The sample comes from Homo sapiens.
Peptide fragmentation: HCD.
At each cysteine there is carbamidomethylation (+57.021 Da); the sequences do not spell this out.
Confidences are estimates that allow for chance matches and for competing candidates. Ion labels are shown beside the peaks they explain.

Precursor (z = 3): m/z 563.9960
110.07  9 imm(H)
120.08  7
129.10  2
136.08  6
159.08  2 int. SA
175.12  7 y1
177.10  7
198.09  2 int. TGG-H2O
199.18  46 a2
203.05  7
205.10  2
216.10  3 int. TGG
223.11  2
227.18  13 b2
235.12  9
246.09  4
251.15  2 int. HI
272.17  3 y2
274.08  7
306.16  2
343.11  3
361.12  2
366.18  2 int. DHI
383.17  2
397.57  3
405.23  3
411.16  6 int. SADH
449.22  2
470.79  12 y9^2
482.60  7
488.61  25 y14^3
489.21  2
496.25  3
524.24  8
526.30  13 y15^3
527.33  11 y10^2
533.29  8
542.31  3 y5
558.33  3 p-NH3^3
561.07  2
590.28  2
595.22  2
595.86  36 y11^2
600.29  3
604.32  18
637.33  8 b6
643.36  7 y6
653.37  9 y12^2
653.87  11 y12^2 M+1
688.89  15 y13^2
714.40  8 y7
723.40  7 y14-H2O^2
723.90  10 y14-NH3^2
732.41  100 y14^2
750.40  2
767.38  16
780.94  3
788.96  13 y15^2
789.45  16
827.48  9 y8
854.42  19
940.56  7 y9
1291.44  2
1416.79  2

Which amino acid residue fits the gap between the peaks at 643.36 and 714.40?
gap=71.04; residue=alanine (A); residue mass=71.04

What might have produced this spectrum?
{"LLSADHIIIATGGRPR": "99%"}